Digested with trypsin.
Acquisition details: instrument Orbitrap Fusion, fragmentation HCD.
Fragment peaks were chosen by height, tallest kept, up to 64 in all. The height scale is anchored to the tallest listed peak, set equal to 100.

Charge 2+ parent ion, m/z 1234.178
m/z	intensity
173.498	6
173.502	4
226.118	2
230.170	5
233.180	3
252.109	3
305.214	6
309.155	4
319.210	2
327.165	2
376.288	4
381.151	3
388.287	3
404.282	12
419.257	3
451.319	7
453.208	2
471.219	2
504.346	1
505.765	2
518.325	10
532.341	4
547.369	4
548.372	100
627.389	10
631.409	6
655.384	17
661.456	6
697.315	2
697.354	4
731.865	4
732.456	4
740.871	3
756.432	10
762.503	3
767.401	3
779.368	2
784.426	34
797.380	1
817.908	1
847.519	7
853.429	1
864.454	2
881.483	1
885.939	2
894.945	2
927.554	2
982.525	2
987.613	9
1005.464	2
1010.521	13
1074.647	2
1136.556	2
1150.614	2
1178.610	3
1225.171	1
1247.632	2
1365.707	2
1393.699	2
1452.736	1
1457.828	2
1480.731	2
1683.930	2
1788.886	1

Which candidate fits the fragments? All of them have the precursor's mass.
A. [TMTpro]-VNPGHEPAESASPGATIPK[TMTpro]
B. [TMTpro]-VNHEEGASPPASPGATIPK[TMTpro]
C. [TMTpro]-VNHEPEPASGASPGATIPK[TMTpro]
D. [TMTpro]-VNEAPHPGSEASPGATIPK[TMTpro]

Answer: C
Matched b and y ions: 14 for A, 17 for B, 21 for C and 14 for D.

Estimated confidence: almost certain, 99%
Explained peaks: 451.319 -> y1, 548.372 -> y2, 661.456 -> y3, 762.503 -> y4, 987.613 -> y7, 1074.647 -> y8, 1457.828 -> y13, 1683.930 -> y15, 404.282 -> b1, 518.325 -> b2, 655.384 -> b3, 784.426 -> b4, 881.483 -> b5, 1010.521 -> b6, 1178.610 -> b8, 1393.699 -> b11, 697.354 -> b11(2+), 1480.731 -> b12, 740.871 -> b12(2+), 817.908 -> b14(2+), 853.429 -> b15(2+), 767.401 -> b4-NH3, 864.454 -> b5-NH3, 1247.632 -> b9-H2O, 731.865 -> b12-H2O(2+), 1788.886 -> b16-H2O, 894.945 -> b16-H2O(2+), 376.288 -> a1, 627.389 -> a3, 756.432 -> a4, 982.525 -> a6, 1150.614 -> a8, 1365.707 -> a11, 1452.736 -> a12, 1225.171 -> p-H2O(2+), 226.118 -> PGA internal, 252.109 -> NH internal, 327.165 -> PGAT internal, 381.151 -> NHE internal, 471.219 -> PASGAS internal, 305.214 -> cleaved tag